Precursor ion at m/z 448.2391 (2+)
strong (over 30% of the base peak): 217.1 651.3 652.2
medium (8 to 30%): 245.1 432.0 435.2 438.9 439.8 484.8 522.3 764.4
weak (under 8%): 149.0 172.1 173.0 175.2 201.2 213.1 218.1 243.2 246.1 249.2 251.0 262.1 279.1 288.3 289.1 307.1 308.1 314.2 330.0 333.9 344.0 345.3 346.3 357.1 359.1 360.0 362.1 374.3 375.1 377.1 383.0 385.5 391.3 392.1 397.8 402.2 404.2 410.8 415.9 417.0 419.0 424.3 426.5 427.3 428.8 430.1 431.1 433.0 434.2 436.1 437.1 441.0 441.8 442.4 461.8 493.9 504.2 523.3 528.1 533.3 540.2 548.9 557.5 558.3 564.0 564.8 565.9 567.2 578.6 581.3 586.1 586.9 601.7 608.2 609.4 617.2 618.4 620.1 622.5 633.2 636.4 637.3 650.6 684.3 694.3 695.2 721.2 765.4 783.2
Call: MIEAYLR, good, 85%
PTMs: none | Chemical formula: C40H66N10O11S | Precursor mass error: +0.4 ppm | Intensity explained: 52% | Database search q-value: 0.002 | Measured neutral mass: 894.464 Da | Order taken from the database: A4-Y5
Peak annotations: 175.2 -> y1, 288.3 -> y2, 522.3 -> y4, 651.3 -> y5, 764.4 -> y6, 245.1 -> b2, 608.2 -> b5, 217.1 -> a2, 438.9 -> parent-H2O 2+, 523.3 -> y4 M+1, 652.2 -> y5 M+1, 765.4 -> y6 M+1

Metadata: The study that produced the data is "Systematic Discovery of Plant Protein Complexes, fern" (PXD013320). The specimen is from Ceratopteris richardii. Peptides were produced with trypsin as the protease. Instrument | Orbitrap Fusion. The fragment scans are low resolution (about ±0.5 m/z).